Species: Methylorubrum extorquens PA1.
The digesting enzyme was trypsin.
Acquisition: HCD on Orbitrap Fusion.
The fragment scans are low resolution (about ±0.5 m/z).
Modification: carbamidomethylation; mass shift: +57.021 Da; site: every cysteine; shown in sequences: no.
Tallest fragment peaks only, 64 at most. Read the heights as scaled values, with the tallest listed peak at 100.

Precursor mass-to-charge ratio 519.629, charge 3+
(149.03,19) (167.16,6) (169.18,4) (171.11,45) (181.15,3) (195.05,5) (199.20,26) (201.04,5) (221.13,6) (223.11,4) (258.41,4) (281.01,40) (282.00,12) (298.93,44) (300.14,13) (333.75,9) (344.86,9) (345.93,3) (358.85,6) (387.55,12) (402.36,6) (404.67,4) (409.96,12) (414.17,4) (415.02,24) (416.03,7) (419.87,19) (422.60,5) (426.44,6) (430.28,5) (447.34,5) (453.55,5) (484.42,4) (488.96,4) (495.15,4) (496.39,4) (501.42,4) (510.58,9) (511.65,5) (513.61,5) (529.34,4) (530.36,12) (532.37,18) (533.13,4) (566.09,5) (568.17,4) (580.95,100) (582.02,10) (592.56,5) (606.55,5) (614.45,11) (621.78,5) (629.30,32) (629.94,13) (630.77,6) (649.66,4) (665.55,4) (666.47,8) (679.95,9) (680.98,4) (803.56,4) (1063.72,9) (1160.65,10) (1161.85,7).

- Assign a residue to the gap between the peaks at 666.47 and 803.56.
  Gap: 137.09 | Match: histidine (H) | Residue mass: 137.06

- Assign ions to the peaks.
  y4 430.28, y5 +V 529.34, y6 +H 666.47, y6++ 333.75, y7 +H 803.56, y7++ 402.36, y9 +PY 1063.72, y9++ 532.37, y10 +P 1160.65, y10++ 580.95, y10+++ 387.55, y11++ +P 629.30, y12++ +T 679.95, b2 +VV 199.20, b2-H2O 181.15, a2 171.11

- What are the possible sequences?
  1. VVTPPPYHHVLAAR | almost certain

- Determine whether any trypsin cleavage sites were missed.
  None present.

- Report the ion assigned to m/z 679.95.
  The peak at m/z 679.95 belongs to y12++, i.e. the last 12 residues (TPPPYHHVLAAR), charge 2+.

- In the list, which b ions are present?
  b2.